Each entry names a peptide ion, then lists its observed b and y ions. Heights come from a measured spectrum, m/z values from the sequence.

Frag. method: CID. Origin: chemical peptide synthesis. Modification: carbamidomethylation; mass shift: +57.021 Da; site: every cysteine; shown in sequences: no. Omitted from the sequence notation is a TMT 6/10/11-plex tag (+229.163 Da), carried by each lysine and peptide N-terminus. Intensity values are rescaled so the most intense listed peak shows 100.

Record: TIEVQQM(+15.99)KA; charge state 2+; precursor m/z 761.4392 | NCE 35
573.345 | 100 [b3]; 672.413 | 67 [b4]; 716.915 | 100 [b8 2+]; 722.407 | 33 [y4]; 800.472 | 33 [b5]; 949.534 | 33 [y6]

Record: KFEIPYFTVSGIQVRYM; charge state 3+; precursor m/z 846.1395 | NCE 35
294.218 | 3 [b1 2+]; 432.273 | 72 [b3 2+]; 469.223 | 11 [y3]; 488.815 | 58 [b4 2+]; 537.342 | 19 [b5 2+]; 568.291 | 19 [y4]; 587.428 | 11 [b1]; 618.873 | 44 [b6 2+]; 650.840 | 6 [y11 2+]; 692.407 | 72 [b7 2+];
696.350 | 33 [y5]; 732.371 | 11 [y12 2+]; 734.497 | 89 [b2]; 742.931 | 53 [b8 2+]; 780.898 | 28 [y13 2+]; 792.466 | 33 [b9 2+]; 809.434 | 25 [y6]; 835.982 | 17 [b10 2+]; 863.539 | 22 [b3]; 864.492 | 11 [b11 2+];
866.455 | 50 [y7]; 921.034 | 17 [b12 2+]; 953.487 | 100 [y8]; 975.495 | 8 [y16 2+]; 976.623 | 42 [b4]; 985.064 | 11 [b13 2+]; 1034.598 | 17 [b14 2+]; 1052.556 | 25 [y9]; 1073.676 | 6 [b5]; 1112.648 | 11 [b15 2+];
1153.603 | 36 [y10]; 1194.180 | 6 [b16 2+]; 1236.739 | 14 [b6]; 1300.672 | 17 [y11]; 1383.808 | 3 [b7]; 1463.735 | 6 [y12]; 1560.788 | 22 [y13]

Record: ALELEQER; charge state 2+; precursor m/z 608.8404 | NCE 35
175.119 | 9 [y1]; 301.207 | 27 [b1]; 304.162 | 4 [y2]; 414.291 | 28 [b2]; 432.220 | 56 [y3]; 543.334 | 79 [b3]; 561.263 | 8 [y4]; 656.418 | 46 [b4]; 674.347 | 57 [y5]; 785.461 | 100 [b5];
803.389 | 22 [y6]; 913.519 | 31 [b6]; 916.473 | 39 [y7]; 1042.562 | 57 [b7]

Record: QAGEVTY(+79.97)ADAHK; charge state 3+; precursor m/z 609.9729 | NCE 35
257.171 | 51 [y2 2+]; 292.690 | 60 [y3 2+]; 350.203 | 12 [y4 2+]; 358.229 | 11 [b1]; 376.276 | 100 [y1]; 385.722 | 25 [y5 2+]; 429.266 | 10 [b2]; 486.287 | 8 [b3]; 507.236 | 22 [y6 2+]; 513.335 | 66 [y2];
557.760 | 14 [y7 2+]; 584.372 | 72 [y3]; 615.330 | 20 [b4]; 671.816 | 3 [y9 2+]; 699.399 | 29 [y4]; 700.326 | 22 [y10 2+]; 714.398 | 63 [b5]; 726.822 | 38 [b11 2+]; 735.845 | 40 [y11 2+]; 770.436 | 20 [y5];
815.446 | 26 [b6]; 1013.465 | 5 [y6]; 1058.476 | 7 [b7]; 1114.513 | 3 [y7]; 1129.513 | 6 [b8]; 1244.540 | 31 [b9]; 1315.577 | 19 [b10]

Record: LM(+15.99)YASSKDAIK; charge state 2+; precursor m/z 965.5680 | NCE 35
376.276 | 39 [y1]; 489.360 | 10 [y2]; 490.290 | 12 [b2]; 560.397 | 100 [y3]; 639.395 | 8 [y8 2+]; 653.353 | 2 [b3]; 675.424 | 28 [y4]; 685.873 | 26 [b8 2+]; 720.927 | 11 [y9 2+]; 724.390 | 1 [b4];
777.934 | 26 [b10 2+]; 794.444 | 4 [y10 2+]; 811.422 | 7 [b5]; 898.454 | 6 [b6]; 1032.682 | 8 [y5]; 1206.746 | 12 [y7]; 1255.712 | 3 [b7]; 1277.783 | 7 [y8]; 1370.739 | 89 [b8]; 1440.846 | 12 [y9];
1441.776 | 16 [b9]; 1554.860 | 11 [b10]; 1587.882 | 1 [y10]